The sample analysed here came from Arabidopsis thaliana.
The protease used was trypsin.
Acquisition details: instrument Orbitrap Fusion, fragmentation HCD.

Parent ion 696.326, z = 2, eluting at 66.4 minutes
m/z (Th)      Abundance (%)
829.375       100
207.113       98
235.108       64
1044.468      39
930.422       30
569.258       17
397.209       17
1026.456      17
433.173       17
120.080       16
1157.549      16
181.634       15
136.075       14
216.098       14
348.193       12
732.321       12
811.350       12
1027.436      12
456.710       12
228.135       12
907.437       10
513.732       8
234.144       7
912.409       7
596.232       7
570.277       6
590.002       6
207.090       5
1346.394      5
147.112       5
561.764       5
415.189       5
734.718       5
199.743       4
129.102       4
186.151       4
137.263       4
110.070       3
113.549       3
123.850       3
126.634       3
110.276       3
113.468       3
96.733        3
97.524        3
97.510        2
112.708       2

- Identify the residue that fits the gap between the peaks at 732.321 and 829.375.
  The difference is 97.054, which corresponds to proline (P), residue mass 97.053.

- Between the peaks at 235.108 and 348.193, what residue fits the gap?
  A residue mass of 113.084, that of leucine or isoleucine (L/I), matches the observed gap of 113.085.

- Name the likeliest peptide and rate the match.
  #1 SFINTPYGDYSK [99%]

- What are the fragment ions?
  {"y1": 147.112, "y2": 234.144, "y3": 397.209, "y5": 569.258, "y6": 732.321, "y7": 829.375, "y7++": 415.189, "y8": 930.422, "y9": 1044.468, "y10": 1157.549, "b2": 235.108, "b3": 348.193, "y1-H2O": 129.102, "y8-H2O": 912.409, "y8-H2O++": 456.710, "y9-H2O": 1026.456, "y9-NH3": 1027.436, "y9-H2O++": 513.732, "y10-H2O++": 570.277, "a2": 207.113, "internal NT": 216.098, "internal IN": 228.135, "internal PYGD": 433.173, "internal PYGDY": 596.232, "imm(F)": 120.080, "imm(Y)": 136.075}